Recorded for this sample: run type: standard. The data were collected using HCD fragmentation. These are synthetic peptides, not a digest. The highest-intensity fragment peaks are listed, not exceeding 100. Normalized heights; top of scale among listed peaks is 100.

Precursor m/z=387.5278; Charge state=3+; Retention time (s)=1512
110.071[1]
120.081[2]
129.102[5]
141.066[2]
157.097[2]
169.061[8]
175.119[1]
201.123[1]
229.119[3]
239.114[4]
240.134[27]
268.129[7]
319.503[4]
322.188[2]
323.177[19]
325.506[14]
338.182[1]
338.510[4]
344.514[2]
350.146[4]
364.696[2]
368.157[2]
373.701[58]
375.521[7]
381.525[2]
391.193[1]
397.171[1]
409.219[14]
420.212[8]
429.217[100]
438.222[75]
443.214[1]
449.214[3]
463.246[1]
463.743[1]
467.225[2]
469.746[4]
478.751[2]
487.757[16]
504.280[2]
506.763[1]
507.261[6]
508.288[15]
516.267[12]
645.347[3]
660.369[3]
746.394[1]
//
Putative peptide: EGVETHVSFR (99%)
Elemental formula: C50H77N15O17; Calculated mass: 1159.5622 Da; Mass error: -0.5 ppm; Intensity explained: 85%; Backbone bonds with an ion: 9 of 9; Measured neutral mass: 1159.562 Da; Stretches of unproven order: none
Assignments:
- immonium H, 110.07
- immonium F, 120.08
- GV-28 internal, 129.10
- GV internal, 157.10
- b2-18, 169.06
- y1, 175.12
- VE-28 internal, 201.12
- VE internal, 229.12
- TH internal, 239.11
- b3-18, 268.13
- y2, 322.19
- y5^2, 323.18
- y8^3, 325.51
- THV internal, 338.18
- y9^3, 344.51
- ETH-18 internal, 350.15
- y6-18^2, 364.70
- ETH internal, 368.16
- y6^2, 373.70
- parent-18^3, 381.53
- b4-18, 397.17
- y3, 409.22
- y7-18^2, 429.22
- y7^2, 438.22
- VETH internal, 467.23
- y8-18^2, 478.75
- y8^2, 487.76
- y9-18^2, 507.26
- y4, 508.29
- y9^2, 516.27
- y5, 645.35
- y6, 746.39